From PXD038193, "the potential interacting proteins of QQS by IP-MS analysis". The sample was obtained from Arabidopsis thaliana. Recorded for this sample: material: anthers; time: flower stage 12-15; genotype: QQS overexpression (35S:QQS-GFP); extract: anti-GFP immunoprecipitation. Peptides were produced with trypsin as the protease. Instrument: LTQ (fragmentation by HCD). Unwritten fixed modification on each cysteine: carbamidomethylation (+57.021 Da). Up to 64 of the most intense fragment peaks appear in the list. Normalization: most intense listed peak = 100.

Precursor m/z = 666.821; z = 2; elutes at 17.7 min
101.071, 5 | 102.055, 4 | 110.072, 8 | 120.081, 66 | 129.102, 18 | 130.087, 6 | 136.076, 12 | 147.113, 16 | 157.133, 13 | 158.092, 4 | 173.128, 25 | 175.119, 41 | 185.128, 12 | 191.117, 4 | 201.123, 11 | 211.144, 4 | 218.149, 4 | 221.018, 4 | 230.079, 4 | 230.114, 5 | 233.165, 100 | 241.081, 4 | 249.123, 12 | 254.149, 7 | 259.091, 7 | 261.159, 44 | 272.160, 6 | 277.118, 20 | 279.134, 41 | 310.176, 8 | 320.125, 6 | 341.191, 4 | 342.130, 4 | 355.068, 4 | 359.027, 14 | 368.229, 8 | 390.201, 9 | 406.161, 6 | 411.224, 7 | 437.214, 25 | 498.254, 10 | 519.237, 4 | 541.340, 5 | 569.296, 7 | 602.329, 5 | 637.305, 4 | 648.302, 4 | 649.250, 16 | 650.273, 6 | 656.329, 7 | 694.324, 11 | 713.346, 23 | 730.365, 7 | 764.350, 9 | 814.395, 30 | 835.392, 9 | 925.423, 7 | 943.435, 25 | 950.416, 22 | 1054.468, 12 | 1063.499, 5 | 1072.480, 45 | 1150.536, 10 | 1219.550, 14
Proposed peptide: IFEETGSASTYK
Certainty: 99%
Modified residues: none
Formula: C59H89N13O22
Calculated monoisotopic mass: 1331.6245 Da
Explained intensity: 60%
Bond coverage: 11 of 11
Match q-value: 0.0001
Observed mass: 1331.627 Da
Residues the ladder does not order: none
Matched peaks:
- 147.113: y(1)
- 310.176: y(2)
- 411.224: y(3)
- 498.254: y(4)
- 569.296: y(5)
- 656.329: y(6)
- 713.346: y(7)
- 814.395: y(8)
- 943.435: y(9)
- 1072.480: y(10)
- 1219.550: y(11)
- 261.159: b(2)
- 390.201: b(3)
- 519.237: b(4)
- 764.350: b(7)
- 835.392: b(8)
- 129.102: y(1)-H2O
- 130.087: y(1)-NH3
- 925.423: y(9)-H2O
- 1054.468: y(10)-H2O
- 233.165: a(2)
- 241.081: int(EE-H2O)
- 249.123: int(FE-CO)
- 259.091: int(EE)
- 277.118: int(FE)
- 406.161: int(FEE)
- 102.055: E immonium
- 120.081: F immonium
- 136.076: Y immonium